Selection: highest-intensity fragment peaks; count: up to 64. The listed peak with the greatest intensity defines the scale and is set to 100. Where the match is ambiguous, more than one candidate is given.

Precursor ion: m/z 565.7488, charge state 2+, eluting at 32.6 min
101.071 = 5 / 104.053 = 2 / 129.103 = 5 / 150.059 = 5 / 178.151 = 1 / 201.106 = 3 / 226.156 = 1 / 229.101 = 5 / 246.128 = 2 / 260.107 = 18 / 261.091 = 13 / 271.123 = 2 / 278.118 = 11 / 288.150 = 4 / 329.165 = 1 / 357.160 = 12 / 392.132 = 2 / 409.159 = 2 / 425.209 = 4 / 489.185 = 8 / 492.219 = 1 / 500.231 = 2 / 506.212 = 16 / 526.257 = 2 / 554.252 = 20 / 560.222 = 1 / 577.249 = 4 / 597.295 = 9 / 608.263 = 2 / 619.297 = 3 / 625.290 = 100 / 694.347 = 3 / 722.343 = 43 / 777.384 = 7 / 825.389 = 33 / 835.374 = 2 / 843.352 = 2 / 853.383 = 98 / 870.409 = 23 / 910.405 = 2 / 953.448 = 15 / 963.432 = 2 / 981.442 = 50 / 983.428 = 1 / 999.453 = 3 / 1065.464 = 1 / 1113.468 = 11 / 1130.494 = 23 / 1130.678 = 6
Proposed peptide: MRHEAPMQM, probability 99%
Chemical formula: C45H75N15O13S3; Precursor mass error: -0.0 ppm; Matched intensity: 89%; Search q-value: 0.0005; Protein: Ras-related protein Rab-3C (RAB3C, Q96E17); Residues: 1-9; Stretches of unproven order: none
Explained peaks: {"immonium Q": 101.071, "immonium M": 104.053, "y1": 150.059, "internal-PM-CO": 201.106, "internal-PM": 229.101, "y2-H2O": 260.107, "y2-NH3": 261.091, "b2-NH3": 271.123, "y2": 278.118, "b2": 288.150, "internal-PMQ": 357.160, "y3-NH3": 392.132, "y3": 409.159, "b3": 425.209, "y4-NH3": 489.185, "y8++": 500.231, "y4": 506.212, "a4": 526.257, "b4": 554.252, "y5-NH3": 560.222, "y5": 577.249, "a5": 597.295, "b5-NH3": 608.263, "b5": 625.290, "a6": 694.347, "b6": 722.343, "a7": 825.389, "b7-H2O": 835.374, "y7": 843.352, "b7": 853.383, "a8": 953.448, "b8-H2O": 963.432, "b8": 981.442, "y8": 999.453, "precursor": 1130.494}

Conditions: The biological source of the sample is Homo sapiens. Immunopeptidomics of the human ECN90 beta-cell line, resting or exposed to interferon-alpha, to see how the cytokine changes the HLA class I peptide repertoire. Only interferon-alpha-treated runs are present in this subset, with biological replicates split into odd and even HPLC fractions. The sample: strain: ECN90 beta-cell line; material: pancreatic beta cells; treatment: interferon-alpha; fraction: odd HPLC fractions pool. A protease was not used on the sample before the peptides were measured. For these measurements the instrument was Q Exactive HF.